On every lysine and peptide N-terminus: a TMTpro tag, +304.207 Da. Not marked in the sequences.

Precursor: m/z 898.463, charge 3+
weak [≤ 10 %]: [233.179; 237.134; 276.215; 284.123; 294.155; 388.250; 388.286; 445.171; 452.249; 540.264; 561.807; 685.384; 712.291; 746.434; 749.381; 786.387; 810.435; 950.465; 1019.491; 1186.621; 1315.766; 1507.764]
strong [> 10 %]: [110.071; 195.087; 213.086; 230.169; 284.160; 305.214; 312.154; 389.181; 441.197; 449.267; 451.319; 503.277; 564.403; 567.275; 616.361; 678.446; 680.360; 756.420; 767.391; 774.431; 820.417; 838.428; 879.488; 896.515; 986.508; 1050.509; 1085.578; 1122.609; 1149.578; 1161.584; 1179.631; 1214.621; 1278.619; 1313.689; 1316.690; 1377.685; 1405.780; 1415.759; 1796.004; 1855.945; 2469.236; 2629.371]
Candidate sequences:
  M[Oxidation]DISAPDVEVHGPEW[Dioxidation]NLK - 90%
Molecular formula: C106[13C]14H187N25[15N]4O38S
Calculated monoisotopic mass: 2692.3664 Da
Backbone bonds with an ion: 15 of 17
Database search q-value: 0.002
Protein: AHNAK nucleoprotein (Ahnak, E9Q616)
Residues: 616-633
Protein's organism: Mus musculus
Assigned peaks:
- H immonium, 110.071
- int. HG, 195.087
- int. PD, 213.086
- int. VH, 237.134
- int. APD, 284.123
- int. VHG, 294.155
- cleaved tag, 305.214
- int. PDV, 312.154
- int. PDVE, 441.197
- int. PEW[Dioxidation], 445.171
- y1, 451.319
- b1, 452.249
- b2-CH4SO, 503.277
- int. PDVEV, 540.264
- y6^2, 561.807
- y2, 564.403
- b2, 567.275
- b3-CH4SO, 616.361
- y3, 678.446
- b3, 680.360
- b4-H2O, 749.381
- b4, 767.391
- b5-CH4SO, 774.431
- b12^2, 786.387
- a5, 810.435
- b5-H2O, 820.417
- b5, 838.428
- y4-NH3, 879.488
- y4, 896.515
- b7-CH4SO, 986.508
- b7, 1050.509
- b8-CH4SO, 1085.578
- y6, 1122.609
- b8, 1149.578
- y7, 1179.631
- b9-CH4SO, 1214.621
- b9, 1278.619
- b10-CH4SO, 1313.689
- y8, 1316.690
- b10, 1377.685
- y9, 1415.759
- b12-CH4SO, 1507.764
- y13, 1855.945

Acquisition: The sample was prepared from Mus musculus. Sample details: strain: C57BL/6J; genotype: wild type; mixed in run: ages 6, 15, 24 and 30 months. Proteins were subjected to digestion with trypsin. Instrument: Orbitrap Fusion Lumos.